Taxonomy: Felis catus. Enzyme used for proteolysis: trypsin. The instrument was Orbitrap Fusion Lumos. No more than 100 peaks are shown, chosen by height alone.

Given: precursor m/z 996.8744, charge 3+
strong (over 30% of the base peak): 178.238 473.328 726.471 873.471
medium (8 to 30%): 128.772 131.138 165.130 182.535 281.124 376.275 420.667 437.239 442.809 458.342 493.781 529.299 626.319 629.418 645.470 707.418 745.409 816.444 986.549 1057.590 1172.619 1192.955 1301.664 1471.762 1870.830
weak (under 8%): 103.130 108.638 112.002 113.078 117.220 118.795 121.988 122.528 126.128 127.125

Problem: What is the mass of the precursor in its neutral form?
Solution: 2987.601 Da, from (m/z − 1.00728) × 3.

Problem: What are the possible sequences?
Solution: [TMT6plex]-IC[Carbamidomethyl]ELAGLADEVASVYQSNLPGVPK[TMT6plex] [99%]

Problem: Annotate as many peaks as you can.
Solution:
mz,ion
126.13,tag reporter
127.13,tag reporter
131.14,tag reporter
376.28,y1
473.33,y2
629.42,y4
726.47,y5
745.41,b4
816.44,b5
873.47,b6
986.55,b7
1057.59,b8
1172.62,b9
1301.66,b10
1471.76,b12